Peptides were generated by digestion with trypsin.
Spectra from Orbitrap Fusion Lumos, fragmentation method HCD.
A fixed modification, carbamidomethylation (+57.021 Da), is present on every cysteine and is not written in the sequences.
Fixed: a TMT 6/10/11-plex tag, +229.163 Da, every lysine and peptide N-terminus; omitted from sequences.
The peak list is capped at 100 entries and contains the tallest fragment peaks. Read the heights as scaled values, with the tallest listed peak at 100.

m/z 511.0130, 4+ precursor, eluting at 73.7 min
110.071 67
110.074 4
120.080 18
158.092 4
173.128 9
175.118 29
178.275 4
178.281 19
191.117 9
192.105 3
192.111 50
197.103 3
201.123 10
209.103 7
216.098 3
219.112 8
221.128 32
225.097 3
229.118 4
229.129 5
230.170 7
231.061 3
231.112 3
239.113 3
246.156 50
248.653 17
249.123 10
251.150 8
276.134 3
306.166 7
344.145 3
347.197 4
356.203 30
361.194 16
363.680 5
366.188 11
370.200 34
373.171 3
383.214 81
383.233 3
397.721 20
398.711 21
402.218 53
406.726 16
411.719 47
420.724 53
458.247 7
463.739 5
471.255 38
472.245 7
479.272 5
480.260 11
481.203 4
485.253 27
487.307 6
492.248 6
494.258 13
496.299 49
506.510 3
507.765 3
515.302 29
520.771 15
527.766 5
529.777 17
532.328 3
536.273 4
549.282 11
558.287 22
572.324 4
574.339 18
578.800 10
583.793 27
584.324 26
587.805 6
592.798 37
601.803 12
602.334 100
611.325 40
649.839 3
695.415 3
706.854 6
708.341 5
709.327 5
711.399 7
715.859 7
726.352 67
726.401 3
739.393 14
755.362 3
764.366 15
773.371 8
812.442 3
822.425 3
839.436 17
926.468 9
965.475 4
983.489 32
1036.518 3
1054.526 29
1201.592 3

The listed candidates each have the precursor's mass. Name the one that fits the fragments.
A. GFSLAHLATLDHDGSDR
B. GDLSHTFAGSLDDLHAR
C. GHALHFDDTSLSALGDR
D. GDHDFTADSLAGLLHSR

Option: B; peptide: GDLSHTFAGSLDDLHAR. Compare the matched b and y ions: 1 for A, 30 for B, 1 for C and 2 for D.

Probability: 0.99
Peaks accounted for:
110.071	H immonium
120.080	F immonium
158.092	y1-NH3
173.128	internal LS-CO
175.118	y1
191.117	internal FA-CO
192.111	y3 2+
197.103	internal SH-CO
201.123	internal LS
209.103	internal HA
216.098	internal AGS
219.112	internal FA
221.128	internal TF-CO
225.097	internal SH
229.118	internal DL
229.129	y2-NH3
230.170	intact tag
231.061	internal DD
231.112	internal TF-H2O
239.113	internal HT
246.156	y2
248.653	y4 2+
249.123	internal TF
251.150	internal LH
276.134	internal FAG
306.166	y5 2+
344.145	internal LDD
361.194	b5-H2O 2+
363.680	y6 2+
366.188	y3-NH3
370.200	b5 2+
373.171	internal GSLD
383.214	y3
402.218	b2
411.719	b6-H2O 2+
420.724	b6 2+
463.739	y8 2+
479.272	y4-NH3
481.203	internal DDLH
485.253	b7-H2O 2+
487.307	a3
492.248	y9 2+
494.258	b7 2+
496.299	y4
506.510	prec-H2O 4+
515.302	b3
520.771	b8-H2O 2+
527.766	y10 2+
529.777	b8 2+
549.282	b9-H2O 2+
558.287	b9 2+
574.339	a4
584.324	b4-H2O
592.798	b10-H2O 2+
601.803	b10 2+
602.334	b4
611.325	y5
706.854	b12-H2O 2+
708.341	y6-H2O
709.327	y6-NH3
711.399	a5
715.859	b12 2+
726.352	y6
739.393	b5
755.362	y14-NH3 2+
764.366	b13-H2O 2+
773.371	b13 2+
822.425	b6-H2O
839.436	y7
926.468	y8
965.475	y9-H2O
983.489	y9
1036.518	y10-H2O
1054.526	y10
1201.592	y11